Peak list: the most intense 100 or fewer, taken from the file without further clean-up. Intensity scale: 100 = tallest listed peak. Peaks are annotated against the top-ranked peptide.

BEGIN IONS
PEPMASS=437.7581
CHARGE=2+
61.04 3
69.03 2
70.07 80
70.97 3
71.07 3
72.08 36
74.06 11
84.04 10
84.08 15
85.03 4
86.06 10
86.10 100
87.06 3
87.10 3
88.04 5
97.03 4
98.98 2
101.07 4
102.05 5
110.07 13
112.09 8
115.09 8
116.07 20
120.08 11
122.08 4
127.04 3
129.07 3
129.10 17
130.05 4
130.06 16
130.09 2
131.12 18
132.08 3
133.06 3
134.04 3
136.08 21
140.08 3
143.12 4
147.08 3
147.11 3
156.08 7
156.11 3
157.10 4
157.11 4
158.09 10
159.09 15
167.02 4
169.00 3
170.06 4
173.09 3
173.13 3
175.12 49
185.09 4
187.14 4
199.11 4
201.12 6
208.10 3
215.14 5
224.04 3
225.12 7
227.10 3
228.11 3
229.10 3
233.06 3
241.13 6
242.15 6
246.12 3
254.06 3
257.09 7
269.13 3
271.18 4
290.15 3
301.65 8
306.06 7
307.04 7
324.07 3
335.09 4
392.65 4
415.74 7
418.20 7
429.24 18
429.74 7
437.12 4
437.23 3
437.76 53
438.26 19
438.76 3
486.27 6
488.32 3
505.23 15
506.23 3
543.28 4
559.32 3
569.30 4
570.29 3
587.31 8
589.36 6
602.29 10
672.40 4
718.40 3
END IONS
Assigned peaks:
175.12 y1
488.32 y4
589.36 y5
718.40 y6
486.27 b4
587.31 b5
157.11 y1-18
158.09 y1-17
271.18 y2-17
269.13 b2-17
569.30 b5-18
570.29 b5-17
559.32 a5
429.24 precursor-17^2
437.76 precursor^2
72.08 Imm-V
74.06 Imm-T
84.04 Imm-E-18
86.10 Imm-L/I
102.05 Imm-E
112.09 Imm-R-17
87.10 Imm-L/I isotope
429.74 precursor-17^2 isotope
438.26 precursor^2 isotope
438.76 precursor^2 2nd isotope
Matches:
1) RETVTIR: good
Calculated monoisotopic mass: 873.5032 Da; Explained intensity: 42%; Observed mass: 873.502 Da; Specificity: one end was not made by the enzyme; Residues the ladder does not order: none

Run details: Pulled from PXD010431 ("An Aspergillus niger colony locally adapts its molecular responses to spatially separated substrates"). The origin of the sample is Aspergillus niger. Experimental condition: extract: tryptic peptides. Peptides were produced with trypsin as the protease. Run on Q Exactive.